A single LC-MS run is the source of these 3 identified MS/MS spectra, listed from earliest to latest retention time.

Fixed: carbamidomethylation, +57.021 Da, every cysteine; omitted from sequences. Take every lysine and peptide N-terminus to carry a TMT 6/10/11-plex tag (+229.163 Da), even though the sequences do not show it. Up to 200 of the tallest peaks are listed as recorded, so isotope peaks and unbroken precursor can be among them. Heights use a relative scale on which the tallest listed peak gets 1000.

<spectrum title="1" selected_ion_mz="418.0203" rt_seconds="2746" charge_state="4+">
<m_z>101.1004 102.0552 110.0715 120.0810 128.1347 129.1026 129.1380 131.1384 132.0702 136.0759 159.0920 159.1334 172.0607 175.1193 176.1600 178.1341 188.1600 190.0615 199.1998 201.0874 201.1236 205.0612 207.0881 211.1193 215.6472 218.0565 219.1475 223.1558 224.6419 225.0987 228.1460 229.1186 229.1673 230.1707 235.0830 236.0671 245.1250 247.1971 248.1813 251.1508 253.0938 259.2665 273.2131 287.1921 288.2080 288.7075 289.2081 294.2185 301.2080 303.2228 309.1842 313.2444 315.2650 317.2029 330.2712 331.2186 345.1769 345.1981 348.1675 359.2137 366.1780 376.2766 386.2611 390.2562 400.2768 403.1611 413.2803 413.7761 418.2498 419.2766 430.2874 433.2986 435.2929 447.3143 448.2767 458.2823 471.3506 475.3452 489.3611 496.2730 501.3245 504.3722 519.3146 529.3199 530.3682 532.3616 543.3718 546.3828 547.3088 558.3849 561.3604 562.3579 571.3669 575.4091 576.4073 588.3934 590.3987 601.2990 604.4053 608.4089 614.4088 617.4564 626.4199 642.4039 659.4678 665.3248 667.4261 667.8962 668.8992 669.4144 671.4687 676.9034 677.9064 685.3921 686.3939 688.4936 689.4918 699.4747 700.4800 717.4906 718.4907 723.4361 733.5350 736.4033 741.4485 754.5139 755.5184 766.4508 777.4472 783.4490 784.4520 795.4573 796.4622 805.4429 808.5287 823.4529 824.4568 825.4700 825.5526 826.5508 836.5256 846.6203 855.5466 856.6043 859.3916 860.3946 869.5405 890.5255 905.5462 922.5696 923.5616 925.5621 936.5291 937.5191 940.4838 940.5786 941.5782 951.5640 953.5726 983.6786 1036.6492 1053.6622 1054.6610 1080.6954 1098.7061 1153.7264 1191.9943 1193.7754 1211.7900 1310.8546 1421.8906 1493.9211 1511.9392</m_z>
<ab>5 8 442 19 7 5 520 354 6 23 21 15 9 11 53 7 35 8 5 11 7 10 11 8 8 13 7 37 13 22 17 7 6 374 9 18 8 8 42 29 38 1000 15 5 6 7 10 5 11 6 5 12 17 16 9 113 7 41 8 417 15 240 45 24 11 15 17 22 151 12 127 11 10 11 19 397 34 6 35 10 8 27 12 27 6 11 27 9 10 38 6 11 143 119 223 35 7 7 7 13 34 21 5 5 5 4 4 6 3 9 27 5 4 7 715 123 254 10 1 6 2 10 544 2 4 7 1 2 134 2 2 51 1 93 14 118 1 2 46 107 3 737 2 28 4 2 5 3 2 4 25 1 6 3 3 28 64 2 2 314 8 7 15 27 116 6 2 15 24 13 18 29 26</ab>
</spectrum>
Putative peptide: EVLDHLKK
Probability: 99%
Close rivals: none
Calculated monoisotopic mass: 1668.0543 Da; Precursor mass error: -1.3 ppm; Matched intensity: 62%; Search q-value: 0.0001; Neutral mass: 1668.052 Da
Explained peaks:
m/z 102.0552: imm(E)
m/z 110.0715: imm(H)
m/z 128.1347: reporter ion
m/z 129.1380: reporter ion
m/z 131.1384: reporter ion
m/z 201.1236: int(LD-CO)
m/z 223.1558: int(HL-CO)
m/z 225.0987: int(DH-CO)
m/z 229.1186: int(LD)
m/z 230.1707: cleaved tag
m/z 251.1508: int(HL)
m/z 253.0938: int(DH)
m/z 331.2186: a1
m/z 359.2137: b1
m/z 366.1780: int(LDH)
m/z 376.2766: y1
m/z 430.2874: a2
m/z 458.2823: b2
m/z 471.3506: int(LK)
m/z 543.3718: a3
m/z 571.3669: b3
m/z 608.4089: int(HLK)
m/z 686.3939: b4
m/z 723.4361: int(DHLK)
m/z 733.5350: y2
m/z 795.4573: a5
m/z 796.4622: a5 M+1
m/z 805.4429: b5-H2O
m/z 823.4529: b5
m/z 824.4568: b5 M+1
m/z 846.6203: y3
m/z 936.5291: b6
m/z 983.6786: y4
m/z 1080.6954: y5-H2O
m/z 1098.7061: y5
m/z 1193.7754: y6-H2O
m/z 1211.7900: y6
m/z 1310.8546: y7

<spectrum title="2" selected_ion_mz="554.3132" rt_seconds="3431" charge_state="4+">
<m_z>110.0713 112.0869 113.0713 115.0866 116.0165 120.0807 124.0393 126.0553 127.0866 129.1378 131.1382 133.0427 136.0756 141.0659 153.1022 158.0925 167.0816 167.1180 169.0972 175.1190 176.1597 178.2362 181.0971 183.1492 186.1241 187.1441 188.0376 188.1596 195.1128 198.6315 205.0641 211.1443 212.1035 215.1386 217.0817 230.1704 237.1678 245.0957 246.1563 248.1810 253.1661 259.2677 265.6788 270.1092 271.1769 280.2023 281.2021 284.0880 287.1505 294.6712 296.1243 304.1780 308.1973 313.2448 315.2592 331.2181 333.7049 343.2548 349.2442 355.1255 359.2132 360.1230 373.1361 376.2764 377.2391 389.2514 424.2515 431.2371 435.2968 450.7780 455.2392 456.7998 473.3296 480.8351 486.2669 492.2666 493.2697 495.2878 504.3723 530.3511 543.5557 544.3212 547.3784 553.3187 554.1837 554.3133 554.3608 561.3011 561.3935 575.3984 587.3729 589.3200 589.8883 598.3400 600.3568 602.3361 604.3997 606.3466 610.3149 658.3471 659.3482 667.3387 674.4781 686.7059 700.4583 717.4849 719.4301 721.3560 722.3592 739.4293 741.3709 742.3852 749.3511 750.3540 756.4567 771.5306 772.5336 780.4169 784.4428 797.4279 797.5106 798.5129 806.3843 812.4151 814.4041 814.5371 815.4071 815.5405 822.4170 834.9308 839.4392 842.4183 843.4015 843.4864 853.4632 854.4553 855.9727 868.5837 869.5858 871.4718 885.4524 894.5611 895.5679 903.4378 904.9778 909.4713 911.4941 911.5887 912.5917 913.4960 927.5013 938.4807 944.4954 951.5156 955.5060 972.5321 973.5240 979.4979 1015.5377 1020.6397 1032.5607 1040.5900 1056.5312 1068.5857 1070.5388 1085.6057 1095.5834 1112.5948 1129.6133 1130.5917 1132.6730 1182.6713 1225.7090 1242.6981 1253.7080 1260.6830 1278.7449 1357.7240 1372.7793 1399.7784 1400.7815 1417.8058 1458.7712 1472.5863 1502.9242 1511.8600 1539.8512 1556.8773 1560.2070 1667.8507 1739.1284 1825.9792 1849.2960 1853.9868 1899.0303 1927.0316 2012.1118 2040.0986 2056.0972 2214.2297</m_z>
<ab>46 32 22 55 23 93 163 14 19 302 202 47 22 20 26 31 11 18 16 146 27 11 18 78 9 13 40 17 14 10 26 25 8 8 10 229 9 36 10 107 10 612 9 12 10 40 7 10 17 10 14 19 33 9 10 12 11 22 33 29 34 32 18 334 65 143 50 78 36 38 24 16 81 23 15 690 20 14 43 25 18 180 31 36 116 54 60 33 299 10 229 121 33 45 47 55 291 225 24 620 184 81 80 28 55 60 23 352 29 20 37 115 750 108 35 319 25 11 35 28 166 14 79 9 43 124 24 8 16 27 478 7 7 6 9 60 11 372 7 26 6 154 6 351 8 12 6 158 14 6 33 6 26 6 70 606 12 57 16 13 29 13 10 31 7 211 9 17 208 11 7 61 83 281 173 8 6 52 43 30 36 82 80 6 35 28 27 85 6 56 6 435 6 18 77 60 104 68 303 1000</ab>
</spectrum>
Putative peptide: EQLRTDLPAFRPGDTLR
Probability: 90%
Close rivals: none
Calculated monoisotopic mass: 2213.2120 Da; Precursor mass error: +5.3 ppm; Matched intensity: 36%; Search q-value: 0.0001; Neutral mass: 2213.224 Da
Explained peaks:
m/z 112.0869: imm(R-NH3)
m/z 120.0807: imm(F)
m/z 129.1378: reporter ion
m/z 131.1382: reporter ion
m/z 158.0925: y1-NH3
m/z 175.1190: y1
m/z 186.1241: y3-H2O++
m/z 230.1704: cleaved tag
m/z 270.1092: int(PGD)
m/z 271.1769: y2-NH3
m/z 331.2181: a1
m/z 359.2132: b1
m/z 389.2514: y3
m/z 486.2669: y4-H2O
m/z 554.3133: precursor++++
m/z 561.3011: y5
m/z 600.3568: b3
m/z 658.3471: y6
m/z 659.3482: y6 M+1
m/z 739.4293: b4-NH3
m/z 756.4567: b4
m/z 797.4279: y7-NH3
m/z 855.9727: b13++
m/z 904.9778: b14-NH3++
m/z 913.4960: b14++
m/z 944.4954: y8-NH3
m/z 955.5060: b6-NH3
m/z 972.5321: b6
m/z 1015.5377: y9-NH3
m/z 1032.5607: y9
m/z 1068.5857: b7-NH3
m/z 1112.5948: y10-NH3
m/z 1129.6133: y10
m/z 1182.6713: b8
m/z 1225.7090: a9
m/z 1242.6981: y11
m/z 1253.7080: b9
m/z 1357.7240: y12
m/z 1372.7793: a10
m/z 1400.7815: b10
m/z 1458.7712: y13
m/z 1539.8512: b11-NH3
m/z 1556.8773: b11
m/z 1825.9792: b14
m/z 1899.0303: a15
m/z 1927.0316: b15
m/z 2012.1118: a16
m/z 2040.0986: b16
m/z 2214.2297: precursor

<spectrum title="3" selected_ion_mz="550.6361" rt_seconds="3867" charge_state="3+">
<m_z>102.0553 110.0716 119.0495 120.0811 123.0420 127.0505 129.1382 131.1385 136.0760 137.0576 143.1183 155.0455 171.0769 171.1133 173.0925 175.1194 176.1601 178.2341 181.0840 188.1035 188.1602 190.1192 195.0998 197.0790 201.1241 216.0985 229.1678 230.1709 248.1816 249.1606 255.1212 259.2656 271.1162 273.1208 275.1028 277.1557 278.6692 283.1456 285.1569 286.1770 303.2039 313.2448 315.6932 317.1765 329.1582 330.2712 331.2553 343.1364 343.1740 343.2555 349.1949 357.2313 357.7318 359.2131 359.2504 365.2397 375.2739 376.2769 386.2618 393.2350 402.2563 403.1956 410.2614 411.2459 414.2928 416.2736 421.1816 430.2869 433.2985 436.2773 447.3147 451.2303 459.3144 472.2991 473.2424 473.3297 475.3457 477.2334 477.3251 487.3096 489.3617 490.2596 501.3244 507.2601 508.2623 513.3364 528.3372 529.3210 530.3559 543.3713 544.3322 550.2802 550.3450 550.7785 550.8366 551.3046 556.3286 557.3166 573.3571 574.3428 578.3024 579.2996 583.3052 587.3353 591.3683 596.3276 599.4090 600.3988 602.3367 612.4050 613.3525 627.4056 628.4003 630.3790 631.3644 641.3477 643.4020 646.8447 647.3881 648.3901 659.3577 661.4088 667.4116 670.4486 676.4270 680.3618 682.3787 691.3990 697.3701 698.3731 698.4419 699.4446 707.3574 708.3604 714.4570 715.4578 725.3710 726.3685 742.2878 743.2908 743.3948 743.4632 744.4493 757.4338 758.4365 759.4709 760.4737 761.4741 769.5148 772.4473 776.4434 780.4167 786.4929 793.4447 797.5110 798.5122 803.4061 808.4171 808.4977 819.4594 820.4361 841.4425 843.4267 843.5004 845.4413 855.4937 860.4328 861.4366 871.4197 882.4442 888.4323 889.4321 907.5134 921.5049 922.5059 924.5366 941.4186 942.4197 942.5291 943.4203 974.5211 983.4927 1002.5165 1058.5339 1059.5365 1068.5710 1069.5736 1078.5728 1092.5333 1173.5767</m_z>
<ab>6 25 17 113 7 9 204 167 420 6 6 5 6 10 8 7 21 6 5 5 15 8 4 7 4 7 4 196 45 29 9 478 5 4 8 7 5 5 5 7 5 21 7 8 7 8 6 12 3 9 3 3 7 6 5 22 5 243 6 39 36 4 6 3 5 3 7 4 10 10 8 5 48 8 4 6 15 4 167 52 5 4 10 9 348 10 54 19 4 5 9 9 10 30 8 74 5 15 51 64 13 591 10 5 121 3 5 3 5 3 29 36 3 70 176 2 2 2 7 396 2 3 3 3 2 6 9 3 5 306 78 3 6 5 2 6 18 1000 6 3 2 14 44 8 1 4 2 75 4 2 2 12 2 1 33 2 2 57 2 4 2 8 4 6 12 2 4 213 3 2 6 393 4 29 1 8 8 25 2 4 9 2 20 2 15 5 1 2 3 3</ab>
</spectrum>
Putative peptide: YDAFYLGNTK
Probability: 99%
Close rivals: none
Calculated monoisotopic mass: 1648.8867 Da; Precursor mass error: -0.1 ppm; Matched intensity: 75%; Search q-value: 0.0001; Neutral mass: 1648.886 Da
Explained peaks:
m/z 120.0811: imm(F)
m/z 129.1382: reporter ion
m/z 131.1385: reporter ion
m/z 136.0760: imm(Y)
m/z 143.1183: int(LG-CO)
m/z 171.1133: int(LG)
m/z 188.1035: int(NT-CO)
m/z 216.0985: int(NT)
m/z 230.1709: cleaved tag
m/z 249.1606: int(YL-CO)
m/z 273.1208: int(GNT)
m/z 277.1557: int(YL)
m/z 285.1569: int(LGN)
m/z 315.6932: y4-H2O++
m/z 359.2504: y1-NH3
m/z 365.2397: a1
m/z 376.2769: y1
m/z 393.2350: b1
m/z 459.3144: y2-H2O
m/z 477.3251: y2
m/z 508.2623: b2
m/z 573.3571: y3-H2O
m/z 574.3428: y3-NH3
m/z 579.2996: b3
m/z 591.3683: y3
m/z 630.3790: y4-H2O
m/z 631.3644: y4-NH3
m/z 648.3901: y4
m/z 698.3731: a4
m/z 726.3685: b4
m/z 743.4632: y5-H2O
m/z 744.4493: y5-NH3
m/z 761.4741: y5
m/z 861.4366: a5
m/z 871.4197: b5-H2O
m/z 889.4321: b5
m/z 907.5134: y6-NH3
m/z 924.5366: y6
m/z 974.5211: a6
m/z 1002.5165: b6
m/z 1059.5365: b7
m/z 1173.5767: b8

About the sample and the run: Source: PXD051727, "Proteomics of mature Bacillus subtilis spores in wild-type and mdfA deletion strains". Species: Bacillus subtilis PY79. Experimental condition: strain: PY79; material: mature spores; extract: high pH reversed-phase peptide fraction; fraction: 5. Proteins were proteolysed with trypsin. Analysis was carried out on Orbitrap Fusion.